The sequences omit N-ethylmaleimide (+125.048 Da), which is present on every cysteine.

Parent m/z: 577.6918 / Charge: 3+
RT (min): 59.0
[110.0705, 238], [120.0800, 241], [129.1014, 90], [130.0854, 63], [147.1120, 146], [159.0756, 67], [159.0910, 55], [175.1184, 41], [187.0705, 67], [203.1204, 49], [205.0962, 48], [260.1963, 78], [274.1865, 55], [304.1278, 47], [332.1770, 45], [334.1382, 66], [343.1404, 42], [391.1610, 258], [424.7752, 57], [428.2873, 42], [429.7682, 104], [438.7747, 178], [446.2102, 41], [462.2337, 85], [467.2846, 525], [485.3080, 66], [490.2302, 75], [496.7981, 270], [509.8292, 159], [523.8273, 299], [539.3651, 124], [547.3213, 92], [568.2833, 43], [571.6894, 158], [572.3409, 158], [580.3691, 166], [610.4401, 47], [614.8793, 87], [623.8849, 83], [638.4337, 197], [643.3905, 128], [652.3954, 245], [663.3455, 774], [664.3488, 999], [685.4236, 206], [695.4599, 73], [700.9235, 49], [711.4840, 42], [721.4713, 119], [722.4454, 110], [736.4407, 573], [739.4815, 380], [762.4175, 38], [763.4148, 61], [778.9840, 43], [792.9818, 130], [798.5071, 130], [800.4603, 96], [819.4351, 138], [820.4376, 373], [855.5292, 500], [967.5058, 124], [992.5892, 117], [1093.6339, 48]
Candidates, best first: {"RVVALVTHGILSGPALK": 0.99}
Mods: none; Formula: C79H139N23O20; Calculated mass: 1730.0567 Da; Mass error: -1.8 ppm; Explained intensity: 60%; Bonds covered: 12 of 16; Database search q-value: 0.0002; Residues whose order the peaks leave open: R1-L5
Fragment assignments:
  110.0705 immonium H
  120.0800 b2-NH3++
  129.1014 y1-H2O
  130.0854 y1-NH3
  147.1120 y1
  260.1963 y2
  428.2873 y4
  429.7682 b8-H2O++
  438.7747 b8++
  467.2846 b9++
  485.3080 y5
  496.7981 y10++
  523.8273 b10++
  539.3651 b5
  547.3213 y11++
  571.6894 precursor-H2O+++
  572.3409 y6
  580.3691 b11++
  610.4401 a6
  614.8793 b12-H2O++
  623.8849 b12++
  638.4337 b6
  643.3905 b13-H2O++
  652.3954 b13++
  685.4236 y7
  700.9235 b14++
  711.4840 a7
  721.4713 b7-H2O
  736.4407 b15++
  739.4815 b7
  778.9840 y16-H2O++
  792.9818 b16++
  798.5071 y8
  855.5292 y9
  992.5892 y10
  1093.6339 y11

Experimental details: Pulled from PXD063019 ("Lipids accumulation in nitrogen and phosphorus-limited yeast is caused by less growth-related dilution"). Species listed for the study: Yarrowia lipolytica and Rhodotorula toruloides. Recorded for this sample: strain: IFO0880; material: cells; method: label-free data-dependent acquisition, Orbitrap Fusion Lumos. Enzyme: trypsin. For these spectra the fragmentation method was HCD.